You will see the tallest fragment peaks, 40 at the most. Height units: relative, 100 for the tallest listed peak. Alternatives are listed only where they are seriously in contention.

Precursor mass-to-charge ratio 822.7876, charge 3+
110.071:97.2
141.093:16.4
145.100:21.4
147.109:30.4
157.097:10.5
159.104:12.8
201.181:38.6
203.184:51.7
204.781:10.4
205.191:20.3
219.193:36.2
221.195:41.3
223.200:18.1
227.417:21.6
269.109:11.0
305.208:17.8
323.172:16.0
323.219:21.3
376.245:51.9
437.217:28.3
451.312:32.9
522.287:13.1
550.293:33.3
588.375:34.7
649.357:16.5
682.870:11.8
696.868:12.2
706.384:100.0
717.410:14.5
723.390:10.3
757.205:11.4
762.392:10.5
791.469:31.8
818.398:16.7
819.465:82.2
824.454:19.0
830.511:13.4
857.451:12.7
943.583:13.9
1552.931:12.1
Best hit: [iTRAQ8plex]-AC[Propionamide]VGLPPQNHMLLEHK[iTRAQ8plex], 90%
PTMs: an iTRAQ 8-plex tag on the N-terminus, propionamide on C2 and an iTRAQ 8-plex tag on K16
Molecular formula: C95[13C]14H180N30[15N]2O28S2
Theoretical neutral mass: 2465.3497 Da
Bonds covered: 11 of 15
Stretches of unproven order: P6-H10
Peak annotations:
- Imm-H, 110.071
- int(VG), 157.097
- whole tag, 305.208
- int(PPQ), 323.172
- b1, 376.245
- y1, 451.312
- b2, 550.293
- y2, 588.375
- b3, 649.357
- b10++, 696.868
- b4, 706.384
- y3, 717.410
- b11++, 762.392
- a5, 791.469
- b5, 819.465
- y11++, 824.454
- y4, 830.511
- y5, 943.583

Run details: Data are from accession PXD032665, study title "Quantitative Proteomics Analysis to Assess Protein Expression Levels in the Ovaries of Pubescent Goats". In terms of species, the sample is from Capra hircus. Protease used: trypsin. The instrument in this experiment was Q Exactive HF.